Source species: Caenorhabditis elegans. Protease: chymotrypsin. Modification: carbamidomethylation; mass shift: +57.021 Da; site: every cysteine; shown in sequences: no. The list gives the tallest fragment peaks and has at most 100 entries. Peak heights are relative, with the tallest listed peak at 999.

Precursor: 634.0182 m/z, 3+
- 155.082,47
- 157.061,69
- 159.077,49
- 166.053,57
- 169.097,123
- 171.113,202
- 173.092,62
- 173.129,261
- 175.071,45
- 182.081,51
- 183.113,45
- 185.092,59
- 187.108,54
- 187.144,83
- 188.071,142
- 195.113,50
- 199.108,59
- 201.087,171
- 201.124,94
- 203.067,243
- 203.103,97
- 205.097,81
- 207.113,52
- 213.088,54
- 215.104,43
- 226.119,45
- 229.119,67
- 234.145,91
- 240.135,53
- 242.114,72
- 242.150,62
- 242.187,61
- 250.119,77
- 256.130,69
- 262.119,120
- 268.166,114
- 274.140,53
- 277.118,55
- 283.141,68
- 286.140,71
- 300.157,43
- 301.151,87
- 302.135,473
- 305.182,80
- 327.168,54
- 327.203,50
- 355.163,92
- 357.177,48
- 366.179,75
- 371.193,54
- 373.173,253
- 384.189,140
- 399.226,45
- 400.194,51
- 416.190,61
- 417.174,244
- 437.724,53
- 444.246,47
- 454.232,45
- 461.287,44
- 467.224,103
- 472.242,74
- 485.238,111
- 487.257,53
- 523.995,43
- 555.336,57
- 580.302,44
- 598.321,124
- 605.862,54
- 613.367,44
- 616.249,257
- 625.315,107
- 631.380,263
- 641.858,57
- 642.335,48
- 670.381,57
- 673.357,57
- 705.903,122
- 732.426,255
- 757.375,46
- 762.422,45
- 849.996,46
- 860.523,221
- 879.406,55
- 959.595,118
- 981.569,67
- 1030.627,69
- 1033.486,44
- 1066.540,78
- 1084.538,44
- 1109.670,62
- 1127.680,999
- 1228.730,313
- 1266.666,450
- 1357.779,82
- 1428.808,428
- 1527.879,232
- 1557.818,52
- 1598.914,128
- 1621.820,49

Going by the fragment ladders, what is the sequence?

Precursor m/z = 634.0182, charge = 3+, neutral mass = 1899.033 Da.

y series, reading in from the C-terminus, initial value water plus a proton (19.018):
y2 234.145: +215.127 = possibly K + S (order not shown)
y3 305.182: +71.037 = A
y? 631.380: +326.198 = a gap, left open
y? 732.426: +101.046 = T
y? 860.523: +128.097 = K
y? 959.595: +99.072 = V
y? 1030.627: +71.032 = A
y? 1127.680: +97.053 = P
y? 1228.730: +101.050 = T
y? 1357.779: +129.049 = E
y? 1428.808: +71.029 = A
y? 1527.879: +99.071 = V
y? 1598.914: +71.035 = A
MH+ minus the last y ion: 301.13 = possibly D + W (order not shown)

b ladder from the N-terminus, baseline proton = 1.007:
b2 203.067: +202.060 = possibly A + M, or D + S (order not shown)
b3 302.135: +99.068 = V
b4 373.173: +71.038 = A
b5 472.242: +99.069 = V

Putting the steps together: [202.060 Da]VAVAETPAVKT[326.198 Da]A[215.127 Da]. This is not a full sequence.

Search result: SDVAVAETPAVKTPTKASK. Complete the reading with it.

The gap of 202.060 is SD, calculated 202.059.
The gap of 326.198 is PTK, calculated 326.195.
The gap of 215.127 is SK, calculated 215.127.
Peptide mass: 1899.031 Da (calculated).

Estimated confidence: 0.99
Explained peaks: int AS (159.077), int PA (169.097), int VA (171.113), int AE-CO (173.092), a2 (175.071), int DV-CO (187.108), int TP (199.108), int AE (201.087), b2 (203.067), int DV (215.104), y2 (234.145), int AVA (242.150), int PAV (268.166), a3 (274.140), int DVA (286.140), int VAE (300.157), b3 (302.135), y3 (305.182), int KTP (327.203), b4-H2O (355.163), int AVAE (371.193), b4 (373.173), a5 (444.246), b5-H2O (454.232), b5 (472.242), y11-H2O++ (555.336), y12-H2O++ (605.862), y6-H2O (613.367), y6 (631.380), y13-H2O++ (670.381), y14-H2O++ (705.903), y7 (732.426), y8 (860.523), y9 (959.595), y10 (1030.627), y11-H2O (1109.670), y11 (1127.680), y12 (1228.730), y13 (1357.779), y14 (1428.808), y15 (1527.879), y16 (1598.914)